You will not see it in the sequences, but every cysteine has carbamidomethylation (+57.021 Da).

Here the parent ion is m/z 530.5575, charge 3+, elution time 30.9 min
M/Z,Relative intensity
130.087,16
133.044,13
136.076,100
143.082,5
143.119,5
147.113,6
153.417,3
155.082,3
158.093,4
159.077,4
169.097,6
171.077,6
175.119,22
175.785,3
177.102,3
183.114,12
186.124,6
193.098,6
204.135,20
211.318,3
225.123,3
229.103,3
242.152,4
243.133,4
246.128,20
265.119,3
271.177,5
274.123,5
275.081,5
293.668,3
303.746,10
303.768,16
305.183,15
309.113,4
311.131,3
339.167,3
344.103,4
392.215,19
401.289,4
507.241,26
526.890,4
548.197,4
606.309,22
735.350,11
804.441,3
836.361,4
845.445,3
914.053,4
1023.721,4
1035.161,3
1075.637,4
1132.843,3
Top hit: CICNSGYEVDSTGK, almost certain, 99%
Precursor error: +0.6 ppm; Matched intensity: 61%; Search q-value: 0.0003; Protein match: Fibrillin-1 (FBN1, F7CKI7); Neutral mass: 1588.651 Da
Assigned peaks:
  130.09 y1-17
  133.04 a1
  136.08 Imm-Y
  147.11 y1
  159.08 TG internal
  186.12 y2-18
  204.14 y2
  246.13 a2
  274.12 b2
  275.08 CN internal
  305.18 y3
  392.22 y4
  507.24 y5
  548.20 b4
  606.31 y6
  735.35 y7

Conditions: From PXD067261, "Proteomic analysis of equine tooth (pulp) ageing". Species of origin: Equus caballus. Proteolytic enzyme: trypsin. MS/MS acquired on Q Exactive HF.